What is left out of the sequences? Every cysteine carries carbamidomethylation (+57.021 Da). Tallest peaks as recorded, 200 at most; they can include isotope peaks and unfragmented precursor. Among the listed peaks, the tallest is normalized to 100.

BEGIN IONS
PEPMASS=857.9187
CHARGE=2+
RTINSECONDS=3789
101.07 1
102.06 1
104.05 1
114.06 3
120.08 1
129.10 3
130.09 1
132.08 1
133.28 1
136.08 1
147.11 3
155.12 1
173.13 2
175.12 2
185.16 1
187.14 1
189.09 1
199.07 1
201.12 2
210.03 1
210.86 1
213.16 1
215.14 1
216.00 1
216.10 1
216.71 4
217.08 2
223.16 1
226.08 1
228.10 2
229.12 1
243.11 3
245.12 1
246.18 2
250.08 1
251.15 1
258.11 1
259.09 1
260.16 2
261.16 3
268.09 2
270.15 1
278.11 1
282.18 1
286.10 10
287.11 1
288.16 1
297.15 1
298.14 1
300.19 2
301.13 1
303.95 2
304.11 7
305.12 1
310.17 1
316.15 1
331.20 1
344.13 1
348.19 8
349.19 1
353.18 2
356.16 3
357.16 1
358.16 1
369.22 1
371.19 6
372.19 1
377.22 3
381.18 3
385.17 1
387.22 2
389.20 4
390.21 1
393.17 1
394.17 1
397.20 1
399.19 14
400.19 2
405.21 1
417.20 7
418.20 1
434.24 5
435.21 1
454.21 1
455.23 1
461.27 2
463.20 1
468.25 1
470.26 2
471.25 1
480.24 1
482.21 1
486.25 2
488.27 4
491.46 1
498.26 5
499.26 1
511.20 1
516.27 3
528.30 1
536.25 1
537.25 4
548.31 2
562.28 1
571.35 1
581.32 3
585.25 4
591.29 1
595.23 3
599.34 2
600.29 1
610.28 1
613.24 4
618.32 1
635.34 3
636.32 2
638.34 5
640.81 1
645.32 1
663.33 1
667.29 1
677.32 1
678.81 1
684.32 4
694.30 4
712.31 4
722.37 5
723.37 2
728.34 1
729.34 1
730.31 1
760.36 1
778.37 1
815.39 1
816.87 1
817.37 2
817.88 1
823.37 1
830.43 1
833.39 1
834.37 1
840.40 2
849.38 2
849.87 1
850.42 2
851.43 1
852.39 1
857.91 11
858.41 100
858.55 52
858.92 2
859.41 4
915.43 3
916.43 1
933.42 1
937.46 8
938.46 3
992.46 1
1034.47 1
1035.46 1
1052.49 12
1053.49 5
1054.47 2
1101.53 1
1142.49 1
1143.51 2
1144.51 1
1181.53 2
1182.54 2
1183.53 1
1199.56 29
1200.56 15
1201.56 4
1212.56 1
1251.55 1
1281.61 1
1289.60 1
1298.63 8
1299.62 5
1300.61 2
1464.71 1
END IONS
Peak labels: 147.11 y1 +K | 261.16 y2 +N | 348.19 y3 +S | 461.27 y4 +I | 548.31 y5 +S | 635.34 y6 +S | 722.37 y7 +S | 850.42 y8 +Q | 937.46 y9 +S | 1052.49 y10 +D | 1199.56 y11 +F | 600.29 y11^2 | 1298.63 y12 +V | 217.08 b2 +ES | 304.11 b3 +S | 417.20 b4 +L | 516.27 b5 +V | 663.33 b6 +F | 129.10 y1-H2O | 130.09 y1-NH3 | 833.39 y8-NH3 | 1034.47 y10-H2O | 1035.46 y10-NH3 | 1181.53 y11-H2O | 1182.54 y11-NH3 | 1281.61 y12-NH3 | 640.81 y12-H2O^2 | 199.07 b2-H2O | 286.10 b3-H2O | 399.19 b4-H2O | 498.26 b5-H2O | 645.32 b6-H2O | 760.36 b7-H2O | 102.06 a1 | 189.09 a2 | 389.20 a4 | 488.27 a5 | 857.91 p^2 | 173.13 internal SL-CO | 185.16 internal LV-CO | 201.12 internal SL | 213.16 internal LV | 216.10 internal SQ | 270.15 internal SSL-H2O | 282.18 internal SLV-H2O | 288.16 internal SSL | 300.19 internal SLV | 387.22 internal SSLV | 101.07 immonium Q | 120.08 immonium F | 287.11 b3-H2O M+1 | 305.12 b3 M+1 | 349.19 y3 M+1 | 390.21 a4 M+1 | 400.19 b4-H2O M+1 | 418.20 b4 M+1 | 499.26 b5-H2O M+1 | 723.37 y7 M+1 | 851.43 y8 M+1 | 938.46 y9 M+1 | 1053.49 y10 M+1 | 1183.53 y11-NH3 M+1 | 1200.56 y11 M+1 | 1201.56 y11 M+2 | 1299.62 y12 M+1
Proposed sequence: ESSLVFDSQSSSISNK [highly likely, 90%]
Modifications: none; Theoretical neutral mass: 1713.8057 Da; Explained intensity: 41%; Bond coverage: 14 of 15; Organism: Mus musculus

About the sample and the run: The sample under study is from Mus musculus. Experimental condition: genotype: wild type; health: healthy. The digestion used trypsin. Peptides were fragmented with HCD and the spectra were recorded on Q Exactive HF-X.